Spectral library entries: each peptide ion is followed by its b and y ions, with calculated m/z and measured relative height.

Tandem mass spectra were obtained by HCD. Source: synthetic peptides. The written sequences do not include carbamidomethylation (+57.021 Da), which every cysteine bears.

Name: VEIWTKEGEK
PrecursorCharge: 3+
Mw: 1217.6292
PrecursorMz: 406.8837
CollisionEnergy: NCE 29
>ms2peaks
147.11;33% y1
229.12;43% b2
276.16;2% y2
295.66;2% y5^2
333.18;20% y3
342.20;3% b3
346.18;7% y6^2
439.22;77% y7^2
462.22;29% y4
495.77;59% y8^2
560.29;42% y9^2
590.31;30% y5
691.36;100% y6
877.44;79% y7
END

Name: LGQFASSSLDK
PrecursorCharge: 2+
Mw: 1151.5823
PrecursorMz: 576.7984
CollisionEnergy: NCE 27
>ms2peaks
147.11;3% y1
171.11;12% b2
262.14;8% y2
299.17;45% b3
354.18;2% y7^2
375.22;3% y3
446.24;9% b4
462.26;6% y4
491.75;20% y9^2
517.28;6% b5
520.26;3% y10^2
549.29;15% y5
636.32;49% y6
707.36;70% y7
854.43;100% y8
982.48;10% y9
1006.48;2% b10
1039.51;42% y10
END

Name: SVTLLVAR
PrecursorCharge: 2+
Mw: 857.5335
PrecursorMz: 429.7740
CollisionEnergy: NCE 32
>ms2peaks
175.12;20% y1
187.11;21% b2
246.16;6% y2
288.16;9% b3
345.22;19% y3
458.31;54% y4
571.39;26% y5
672.44;100% y6
END

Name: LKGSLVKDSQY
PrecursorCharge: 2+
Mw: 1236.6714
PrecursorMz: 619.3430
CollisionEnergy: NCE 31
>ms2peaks
182.08;22% y1
242.19;60% b2
299.21;7% b3
310.14;8% y2
386.24;12% b4
397.17;7% y3
464.78;4% b9^2
499.32;10% b5
512.20;2% y4
528.81;21% b10^2
562.80;83% y10^2
598.39;22% b6
640.29;52% y5
726.49;5% b7
739.36;26% y6
841.51;5% b8
852.45;12% y7
928.55;6% b9
939.48;11% y8
996.50;100% y9
1056.60;6% b10
1124.59;3% y10
END

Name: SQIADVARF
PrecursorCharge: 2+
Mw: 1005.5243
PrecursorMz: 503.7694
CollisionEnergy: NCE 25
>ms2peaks
166.09;5% y1
216.10;100% b2
322.19;3% y2
329.18;21% b3
393.22;9% y3
396.22;3% y7^2
400.22;4% b4
421.23;3% b8^2
460.25;2% y8^2
492.29;12% y4
515.25;1% b5
607.32;27% y5
678.36;82% y6
791.44;89% y7
END

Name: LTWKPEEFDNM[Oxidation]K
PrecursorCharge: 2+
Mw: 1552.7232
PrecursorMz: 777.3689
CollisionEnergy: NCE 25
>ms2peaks
147.11;2% y1
215.14;4% b2
294.15;3% y2
401.22;5% b3
408.19;13% y3
513.22;2% y8^2
523.22;3% y4
529.31;10% b4
573.78;1% b9^2
577.26;11% y9^2
630.80;2% b10^2
670.29;19% y5
704.32;2% b11^2
720.83;11% y11^2
799.33;4% y6
884.45;4% b7
928.37;3% y7
1025.42;100% y8
1031.52;2% b8
1146.55;9% b9
1153.52;13% y9
1260.59;2% b10
1339.60;5% y10
1407.62;2% b11
END

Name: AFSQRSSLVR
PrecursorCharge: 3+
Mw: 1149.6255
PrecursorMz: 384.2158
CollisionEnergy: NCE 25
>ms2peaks
175.12;4% y1
219.11;4% b2
359.22;1% y6^2
423.25;4% y7^2
466.77;100% y8^2
540.30;23% y9^2
561.34;1% y5
END

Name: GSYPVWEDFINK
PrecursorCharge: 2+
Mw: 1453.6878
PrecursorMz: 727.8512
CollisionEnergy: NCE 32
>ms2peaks
145.06;2% b2
147.11;9% y1
261.16;37% y2
308.12;6% b3
374.24;13% y3
405.18;9% b4
504.25;3% b5
521.31;22% y4
574.29;58% y9^2
636.34;22% y5
655.82;10% y10^2
690.32;1% b6
765.38;29% y6
951.46;100% y7
1050.53;28% y8
1147.58;59% y9
1310.64;1% y10
END

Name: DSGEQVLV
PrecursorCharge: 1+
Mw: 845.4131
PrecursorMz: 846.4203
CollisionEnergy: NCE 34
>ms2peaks
118.09;1% y1
203.07;17% b2
231.17;10% y2
260.09;15% b3
330.24;1% y3
389.13;100% b4
458.30;2% y4
517.19;92% b5
616.26;61% b6
729.34;7% b7
END

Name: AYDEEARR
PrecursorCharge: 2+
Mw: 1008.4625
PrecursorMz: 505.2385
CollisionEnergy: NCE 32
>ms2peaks
175.12;86% y1
235.11;21% b2
266.15;24% y4^2
330.67;100% y5^2
350.13;20% b3
388.19;29% y6^2
402.26;15% y3
469.72;47% y7^2
479.18;7% b4
660.34;8% y5
775.37;21% y6
835.36;13% b7
END

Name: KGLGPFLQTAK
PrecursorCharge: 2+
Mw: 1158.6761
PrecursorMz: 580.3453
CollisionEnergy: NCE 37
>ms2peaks
147.11;91% y1
186.12;31% b2
218.15;58% y2
299.21;38% b3
319.20;58% y3
356.23;29% b4
357.22;11% b7^2
402.73;18% y7^2
421.25;2% b8^2
431.25;7% y8^2
447.26;51% y4
453.28;4% b5
471.77;4% b9^2
507.29;4% b10^2
560.34;49% y5
600.35;69% b6
707.41;20% y6
713.43;67% b7
804.46;64% y7
841.49;36% b8
861.48;100% y8
942.54;11% b9
974.57;29% y9
1013.58;18% b10
1031.59;82% y10
END

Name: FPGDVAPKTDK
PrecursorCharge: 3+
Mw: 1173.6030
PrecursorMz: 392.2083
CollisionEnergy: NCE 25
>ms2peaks
147.11;6% y1
245.13;3% b2
262.14;1% y2
294.67;10% y5^2
330.19;3% y6^2
363.19;6% y3
379.72;11% y7^2
417.18;4% b4
437.24;2% y8^2
465.75;30% y9^2
491.28;2% y4
514.27;100% y10^2
516.25;5% b5
588.34;26% y5
659.37;14% y6
758.44;5% y7
873.47;4% y8
930.49;9% y9
END

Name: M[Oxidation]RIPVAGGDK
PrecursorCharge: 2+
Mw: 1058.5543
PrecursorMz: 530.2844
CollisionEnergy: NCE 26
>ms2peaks
147.11;68% y1
262.14;27% y2
304.14;8% b2
319.16;17% y3
376.18;43% y4
417.23;33% b3
447.22;54% y5
613.35;63% b5
643.34;52% y7
684.39;54% b6
741.41;17% b7
756.43;22% y8
798.43;34% b8
913.46;100% b9
END

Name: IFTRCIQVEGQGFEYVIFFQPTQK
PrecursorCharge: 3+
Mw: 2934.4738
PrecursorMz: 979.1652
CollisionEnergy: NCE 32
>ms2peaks
147.11;11% y1
261.16;10% b2
275.17;6% y2
376.22;7% y3
460.24;5% b7^2
473.27;100% y4
509.78;6% b8^2
518.31;5% b4
574.30;5% b9^2
601.33;10% y5
678.34;9% b5
695.35;23% b12^2
748.40;32% y6
791.42;17% b6
833.41;9% b14^2
895.47;49% y7
914.94;6% b15^2
919.48;35% b7
1008.55;50% y8
1018.55;36% b8
1107.62;21% y9
1147.59;31% b9
1168.08;4% b19^2
1204.61;15% b10
1270.68;16% y10
1332.67;17% b11
1389.69;13% b12
1399.73;8% y11
1665.81;7% b14
END